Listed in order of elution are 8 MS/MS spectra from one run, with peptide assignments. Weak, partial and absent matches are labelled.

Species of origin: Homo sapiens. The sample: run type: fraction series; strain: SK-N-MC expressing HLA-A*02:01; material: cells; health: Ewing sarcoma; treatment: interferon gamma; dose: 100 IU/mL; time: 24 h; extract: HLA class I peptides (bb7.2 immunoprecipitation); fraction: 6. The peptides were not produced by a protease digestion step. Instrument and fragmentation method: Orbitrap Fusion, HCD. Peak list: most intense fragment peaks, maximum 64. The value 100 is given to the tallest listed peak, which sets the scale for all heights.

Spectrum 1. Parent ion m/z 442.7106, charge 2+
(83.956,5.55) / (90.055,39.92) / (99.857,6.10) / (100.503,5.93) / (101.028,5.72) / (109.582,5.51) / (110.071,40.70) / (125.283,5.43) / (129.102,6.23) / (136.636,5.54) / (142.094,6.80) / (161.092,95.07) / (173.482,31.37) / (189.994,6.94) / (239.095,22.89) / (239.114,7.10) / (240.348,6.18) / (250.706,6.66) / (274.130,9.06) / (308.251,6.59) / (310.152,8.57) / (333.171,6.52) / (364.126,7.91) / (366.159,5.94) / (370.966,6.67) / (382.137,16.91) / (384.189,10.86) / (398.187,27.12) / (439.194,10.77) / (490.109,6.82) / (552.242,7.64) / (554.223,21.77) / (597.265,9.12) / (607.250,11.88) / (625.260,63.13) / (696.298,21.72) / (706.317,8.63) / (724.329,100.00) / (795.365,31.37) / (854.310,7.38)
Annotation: y1 +A (90.055); y2 +A (161.092); b3 +ATH (310.152); b4 +E (439.194); b5 +D (554.223); b6 +A (625.260); b7 +V (724.329); b8 +A (795.365); b8(2+) (398.187); b6-18 (607.250); b7-18 (706.317); a6 (597.265); int TH (239.114); int HED-18 (364.126); int HED (382.137); H immonium (110.071)
Plausible peptides: {"ATHEDAVAA": 0.95}
Monoisotopic mass: 883.4036 Da
Observed mass: 883.407 Da

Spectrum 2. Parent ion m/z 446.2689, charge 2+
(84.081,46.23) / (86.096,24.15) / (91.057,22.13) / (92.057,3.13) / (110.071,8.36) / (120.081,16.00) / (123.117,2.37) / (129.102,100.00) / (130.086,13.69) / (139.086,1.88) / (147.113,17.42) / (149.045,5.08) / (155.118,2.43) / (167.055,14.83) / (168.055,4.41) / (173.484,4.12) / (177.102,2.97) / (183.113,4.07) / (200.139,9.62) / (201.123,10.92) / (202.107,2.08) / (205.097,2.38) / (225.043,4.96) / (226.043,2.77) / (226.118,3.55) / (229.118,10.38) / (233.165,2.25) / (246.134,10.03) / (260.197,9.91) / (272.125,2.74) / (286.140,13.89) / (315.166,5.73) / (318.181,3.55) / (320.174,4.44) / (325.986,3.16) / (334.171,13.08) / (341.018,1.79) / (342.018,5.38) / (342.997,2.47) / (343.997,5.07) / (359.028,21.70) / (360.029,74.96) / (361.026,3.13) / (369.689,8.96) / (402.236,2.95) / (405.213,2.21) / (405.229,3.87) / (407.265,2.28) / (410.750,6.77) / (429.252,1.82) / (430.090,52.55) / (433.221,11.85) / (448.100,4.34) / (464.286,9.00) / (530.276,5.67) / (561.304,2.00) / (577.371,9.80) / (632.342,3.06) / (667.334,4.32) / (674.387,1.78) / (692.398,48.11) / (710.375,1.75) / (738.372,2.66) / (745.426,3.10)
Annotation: y1 +K (147.113); y2 +I (260.197); y3 +F (407.265); y4 +G (464.286); y5 +I (577.371); y6 +D (692.398); y7(2+) +K (410.750); b2 +AK (200.139); b3 +D (315.166); b6 +IGF (632.342); b7 +I (745.426); y1-18 (129.102); y1-17 (130.086); y6-18 (674.387); y7-17(2+) (402.236); b2-17 (183.113); int DIG (286.140); int IGF (318.181); K-17 immonium (84.081); L/I immonium (86.096); F immonium (120.081)
Plausible peptides: {"AKDIGFIK": 0.99}
Monoisotopic mass: 890.5226 Da
From protein: Small ribosomal subunit protein uS14 (RPS29, P62273)
Residues: 47-54
Observed mass: 890.523 Da

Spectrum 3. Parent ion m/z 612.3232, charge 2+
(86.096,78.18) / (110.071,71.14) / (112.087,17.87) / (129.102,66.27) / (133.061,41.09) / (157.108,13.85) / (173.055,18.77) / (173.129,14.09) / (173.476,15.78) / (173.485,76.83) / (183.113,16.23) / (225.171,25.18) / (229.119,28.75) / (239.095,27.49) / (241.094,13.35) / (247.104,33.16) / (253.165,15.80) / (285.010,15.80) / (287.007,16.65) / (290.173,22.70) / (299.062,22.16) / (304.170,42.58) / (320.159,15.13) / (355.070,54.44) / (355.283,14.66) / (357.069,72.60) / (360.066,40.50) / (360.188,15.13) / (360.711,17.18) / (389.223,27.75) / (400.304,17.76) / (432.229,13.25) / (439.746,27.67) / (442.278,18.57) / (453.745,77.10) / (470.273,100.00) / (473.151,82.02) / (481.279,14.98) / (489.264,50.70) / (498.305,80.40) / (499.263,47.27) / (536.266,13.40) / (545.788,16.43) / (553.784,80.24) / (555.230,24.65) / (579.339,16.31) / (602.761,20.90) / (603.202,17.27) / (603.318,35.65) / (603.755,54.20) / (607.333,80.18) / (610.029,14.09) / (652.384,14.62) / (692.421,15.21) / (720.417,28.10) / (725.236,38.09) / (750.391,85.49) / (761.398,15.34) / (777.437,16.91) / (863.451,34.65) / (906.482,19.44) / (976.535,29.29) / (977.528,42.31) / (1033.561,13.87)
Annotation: b4 (470.273); b5 +H (607.333); b5(2+) (304.170); b6 +L (720.417); b6(2+) (360.711); b7 +G (777.437); b7(2+) (389.223); b8 +E (906.482); b8(2+) (453.745); b9 +A (977.528); b9(2+) (489.264); b10(2+) +E (553.784); y2-18 (229.119); b2-17 (253.165); a4 (442.278); a5 (579.339); a6 (692.421); precursor-18(2+) (603.318); L/I immonium (86.096); H immonium (110.071); R-17 immonium (112.087)
Plausible peptides: {"RLAEHLGEAEV": 0.95}
Monoisotopic mass: 1222.6306 Da
From protein: Mannosyl-oligosaccharide glucosidase (MOGS, Q13724)
Residues: 613-623
Observed mass: 1222.632 Da

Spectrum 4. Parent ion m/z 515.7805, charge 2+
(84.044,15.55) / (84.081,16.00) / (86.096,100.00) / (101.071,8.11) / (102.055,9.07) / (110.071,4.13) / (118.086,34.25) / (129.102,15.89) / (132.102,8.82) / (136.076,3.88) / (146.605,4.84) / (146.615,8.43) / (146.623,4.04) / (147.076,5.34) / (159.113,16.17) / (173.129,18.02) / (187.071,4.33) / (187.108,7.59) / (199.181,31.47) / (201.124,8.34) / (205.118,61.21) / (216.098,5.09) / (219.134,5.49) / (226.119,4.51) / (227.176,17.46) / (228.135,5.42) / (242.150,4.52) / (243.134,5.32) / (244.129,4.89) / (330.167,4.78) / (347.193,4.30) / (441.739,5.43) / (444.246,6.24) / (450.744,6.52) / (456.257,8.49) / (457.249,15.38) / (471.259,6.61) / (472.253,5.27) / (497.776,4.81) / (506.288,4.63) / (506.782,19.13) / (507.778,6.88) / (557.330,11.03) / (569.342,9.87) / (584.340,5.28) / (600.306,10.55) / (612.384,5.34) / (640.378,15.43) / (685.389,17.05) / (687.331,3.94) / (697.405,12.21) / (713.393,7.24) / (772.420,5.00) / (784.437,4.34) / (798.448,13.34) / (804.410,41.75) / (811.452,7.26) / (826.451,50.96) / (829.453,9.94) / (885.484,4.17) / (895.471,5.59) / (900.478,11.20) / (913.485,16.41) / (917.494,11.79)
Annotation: y1 +V (118.086); y2 +S (205.118); b4 (456.257); b5 +L (569.342); b6 +A (640.378); b7 +G (697.405); b8 +E (826.451); b9 +S (913.485); b9(2+) (457.249); y2-18 (187.108); b9-18 (895.471); a6 (612.384); a8 (798.448); a9 (885.484); precursor-18(2+) (506.782); int GE (187.071); int LAG (242.150); int EL (243.134); E-18 immonium (84.044); L/I immonium (86.096); E immonium (102.055)
Plausible peptides: {"RLGELAGESV": 0.95}
Monoisotopic mass: 1029.5455 Da
From protein: Msx2-interacting protein (SPEN, Q96T58)
Residues: 1087-1096
Observed mass: 1029.546 Da
Another precursor seems to contribute: KISDIQSQL, charge 2, m/z 516.29; its peaks: y1 (132.102); y3 (347.193); b4 (444.246); b5 (557.330); b6 (685.389); b7 (772.420); b8 (900.478)

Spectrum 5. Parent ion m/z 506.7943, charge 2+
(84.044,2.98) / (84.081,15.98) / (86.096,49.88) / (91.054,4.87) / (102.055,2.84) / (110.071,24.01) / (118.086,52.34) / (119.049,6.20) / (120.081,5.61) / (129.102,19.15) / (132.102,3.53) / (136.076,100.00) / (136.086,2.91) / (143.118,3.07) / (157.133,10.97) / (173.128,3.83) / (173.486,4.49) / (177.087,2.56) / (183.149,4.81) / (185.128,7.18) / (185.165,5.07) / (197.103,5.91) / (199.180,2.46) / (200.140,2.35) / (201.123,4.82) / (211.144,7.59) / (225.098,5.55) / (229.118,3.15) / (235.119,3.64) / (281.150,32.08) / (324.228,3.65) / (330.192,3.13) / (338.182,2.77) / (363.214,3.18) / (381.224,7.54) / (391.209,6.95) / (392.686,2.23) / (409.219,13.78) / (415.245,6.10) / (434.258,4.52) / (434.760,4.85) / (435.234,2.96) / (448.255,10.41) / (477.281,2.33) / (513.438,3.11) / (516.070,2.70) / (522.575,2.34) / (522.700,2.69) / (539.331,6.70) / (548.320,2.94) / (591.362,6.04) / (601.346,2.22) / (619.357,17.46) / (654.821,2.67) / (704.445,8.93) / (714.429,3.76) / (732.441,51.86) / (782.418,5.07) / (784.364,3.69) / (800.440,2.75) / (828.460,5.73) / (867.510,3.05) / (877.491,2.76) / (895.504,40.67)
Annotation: y1 +V (118.086); y2 +Y (281.150); y7 (828.460); b2 +AL (185.128); b4 +SH (409.219); b6 +PL (619.357); b7 +L (732.441); b8 +Y (895.504); b8(2+) (448.255); b4-18 (391.209); b6-18 (601.346); b7-18 (714.429); b8-18 (877.491); a2 (157.133); a4 (381.224); a6 (591.362); a7 (704.445); a8 (867.510); int LS-28 (173.128); int PL-28 (183.149); int SH-28 (197.103); int LS (201.123); int PL (211.144); int SH (225.098); int HP (235.119); int PLL (324.228); int LSH (338.182); int LSHP (435.234); L/I immonium (86.096); H immonium (110.071); Y immonium (136.076)
Plausible peptides: {"ALSHPLLYV": 0.90}
Monoisotopic mass: 1011.5753 Da
From protein: Mitochondrial carrier homolog 1 (MTCH1, Q9NZJ7)
Residues: 94-102
Observed mass: 1011.574 Da

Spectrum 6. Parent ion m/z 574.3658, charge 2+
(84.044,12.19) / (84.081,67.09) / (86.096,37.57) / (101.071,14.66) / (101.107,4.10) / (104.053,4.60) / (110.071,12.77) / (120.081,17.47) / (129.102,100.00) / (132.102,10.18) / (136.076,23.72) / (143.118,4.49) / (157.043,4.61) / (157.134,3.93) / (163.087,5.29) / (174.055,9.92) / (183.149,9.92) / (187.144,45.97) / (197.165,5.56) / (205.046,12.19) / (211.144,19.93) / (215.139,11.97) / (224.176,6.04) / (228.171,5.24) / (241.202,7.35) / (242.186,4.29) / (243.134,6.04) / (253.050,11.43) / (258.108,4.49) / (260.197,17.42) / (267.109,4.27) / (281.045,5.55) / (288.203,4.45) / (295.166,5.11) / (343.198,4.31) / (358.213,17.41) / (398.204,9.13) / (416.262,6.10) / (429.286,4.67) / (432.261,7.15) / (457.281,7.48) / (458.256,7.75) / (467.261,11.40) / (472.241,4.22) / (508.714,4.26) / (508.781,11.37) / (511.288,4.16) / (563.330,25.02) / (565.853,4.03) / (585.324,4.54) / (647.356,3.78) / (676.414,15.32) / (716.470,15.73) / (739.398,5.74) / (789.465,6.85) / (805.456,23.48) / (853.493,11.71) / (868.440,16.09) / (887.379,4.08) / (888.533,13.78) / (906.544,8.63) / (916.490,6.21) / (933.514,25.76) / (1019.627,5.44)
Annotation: none
Plausible peptides: unidentified
Observed mass: 1146.717 Da
A peptide near this m/z would explain some peaks: TLQEIFQRL, charge 2, m/z 574.33; its peaks: y1 (132.102); b2 (215.139); y2 (288.203); b3 (343.198); y3 (416.262); b4 (472.241); y4 (563.330); b5 (585.324); y5 (676.414); y6 (805.456); y7 (933.514)

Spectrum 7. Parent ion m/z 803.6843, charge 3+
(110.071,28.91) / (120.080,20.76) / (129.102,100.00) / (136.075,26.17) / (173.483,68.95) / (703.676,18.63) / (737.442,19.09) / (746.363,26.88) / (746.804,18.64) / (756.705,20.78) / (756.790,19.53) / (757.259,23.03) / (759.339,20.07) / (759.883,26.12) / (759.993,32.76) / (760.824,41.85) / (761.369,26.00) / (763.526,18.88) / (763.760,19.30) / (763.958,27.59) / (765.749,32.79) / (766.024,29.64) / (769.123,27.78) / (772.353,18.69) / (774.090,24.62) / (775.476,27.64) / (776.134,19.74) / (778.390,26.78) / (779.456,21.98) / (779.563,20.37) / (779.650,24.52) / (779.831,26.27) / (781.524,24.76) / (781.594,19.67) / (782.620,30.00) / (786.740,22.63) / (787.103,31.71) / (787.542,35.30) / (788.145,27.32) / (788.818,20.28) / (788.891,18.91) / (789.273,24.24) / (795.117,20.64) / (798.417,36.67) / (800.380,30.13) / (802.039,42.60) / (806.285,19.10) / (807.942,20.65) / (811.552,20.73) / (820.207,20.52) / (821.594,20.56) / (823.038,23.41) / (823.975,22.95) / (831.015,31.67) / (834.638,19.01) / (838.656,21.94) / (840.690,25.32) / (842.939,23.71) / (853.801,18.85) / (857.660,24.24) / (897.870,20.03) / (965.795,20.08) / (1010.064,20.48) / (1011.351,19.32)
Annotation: none
Plausible peptides: unassigned
Observed mass: 2408.031 Da

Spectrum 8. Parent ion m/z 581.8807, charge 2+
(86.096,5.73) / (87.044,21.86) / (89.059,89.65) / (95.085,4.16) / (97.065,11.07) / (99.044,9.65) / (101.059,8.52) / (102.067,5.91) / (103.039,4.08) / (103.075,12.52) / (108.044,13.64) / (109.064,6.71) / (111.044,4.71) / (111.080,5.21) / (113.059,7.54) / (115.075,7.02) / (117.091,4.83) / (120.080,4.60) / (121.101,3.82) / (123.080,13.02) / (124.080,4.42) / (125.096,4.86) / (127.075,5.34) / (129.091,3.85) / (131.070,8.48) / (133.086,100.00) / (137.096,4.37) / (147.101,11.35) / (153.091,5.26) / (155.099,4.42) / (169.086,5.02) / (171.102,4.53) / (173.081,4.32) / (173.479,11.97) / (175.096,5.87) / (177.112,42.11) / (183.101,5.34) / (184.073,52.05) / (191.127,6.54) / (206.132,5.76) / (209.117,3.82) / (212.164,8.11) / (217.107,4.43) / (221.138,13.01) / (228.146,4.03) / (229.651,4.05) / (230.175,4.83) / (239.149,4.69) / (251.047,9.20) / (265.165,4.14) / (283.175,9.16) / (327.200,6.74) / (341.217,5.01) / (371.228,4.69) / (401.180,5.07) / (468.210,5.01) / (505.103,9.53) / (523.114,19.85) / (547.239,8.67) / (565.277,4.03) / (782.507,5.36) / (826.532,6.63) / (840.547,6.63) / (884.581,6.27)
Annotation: none
Plausible peptides: no reliable match
Observed mass: 1161.747 Da